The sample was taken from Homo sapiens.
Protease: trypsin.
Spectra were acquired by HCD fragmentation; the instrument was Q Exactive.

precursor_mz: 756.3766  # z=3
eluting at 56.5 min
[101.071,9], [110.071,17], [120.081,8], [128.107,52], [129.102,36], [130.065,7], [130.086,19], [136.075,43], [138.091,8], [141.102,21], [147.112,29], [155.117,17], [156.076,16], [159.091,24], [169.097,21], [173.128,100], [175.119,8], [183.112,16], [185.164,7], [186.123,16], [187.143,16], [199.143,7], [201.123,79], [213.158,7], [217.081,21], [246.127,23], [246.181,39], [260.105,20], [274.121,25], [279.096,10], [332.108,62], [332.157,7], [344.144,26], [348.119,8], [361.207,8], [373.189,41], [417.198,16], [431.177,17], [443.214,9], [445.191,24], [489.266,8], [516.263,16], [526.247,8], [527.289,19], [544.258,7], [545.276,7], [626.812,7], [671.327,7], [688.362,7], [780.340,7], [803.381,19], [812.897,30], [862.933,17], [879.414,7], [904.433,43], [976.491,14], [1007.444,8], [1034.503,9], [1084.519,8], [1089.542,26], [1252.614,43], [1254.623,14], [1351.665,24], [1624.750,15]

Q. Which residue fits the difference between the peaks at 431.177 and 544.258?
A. Here the gap is 113.081, a match for leucine or isoleucine (L/I) with its residue mass of 113.084.

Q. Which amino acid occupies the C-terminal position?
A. Lysine, symbol K.

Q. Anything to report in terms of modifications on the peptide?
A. Yes. To report: carbamidomethylation on C7 and carbamidomethylation on K11.

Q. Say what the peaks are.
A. [(147.112, "y1"), (246.181, "y2"), (361.207, "y3"), (489.266, "y4"), (688.362, "y6"), (803.381, "y7"), (904.433, "y8"), (1089.542, "y9"), (545.276, "y9(2+)"), (1252.614, "y10"), (626.812, "y10(2+)"), (1351.665, "y11"), (812.897, "y13(2+)"), (976.491, "y16(2+)"), (1084.519, "y18(2+)"), (201.123, "b2"), (431.177, "b4"), (544.258, "b5"), (129.102, "y1-H2O"), (130.086, "y1-NH3"), (671.327, "y6-NH3"), (183.112, "b2-H2O"), (526.247, "b5-H2O"), (173.128, "a2"), (516.263, "a5"), (185.164, "int LV-CO"), (213.158, "int LV"), (217.081, "int TD"), (246.127, "int C(cam)L-CO"), (260.105, "int VC(cam)"), (274.121, "int C(cam)L"), (332.108, "int TDD"), (344.144, "int DDL"), (373.189, "int LVC(cam)"), (443.214, "int DDLV"), (445.191, "int TDDL"), (101.071, "Q immonium"), (136.075, "Y immonium")]

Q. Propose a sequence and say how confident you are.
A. VTDDLVC(cam)LVYK(cam)TDQAQDVK
Match probability: 90%

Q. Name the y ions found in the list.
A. y1, y2, y3, y4, y6, y7, y8, y9, y10, y11, y13, y16 and y18.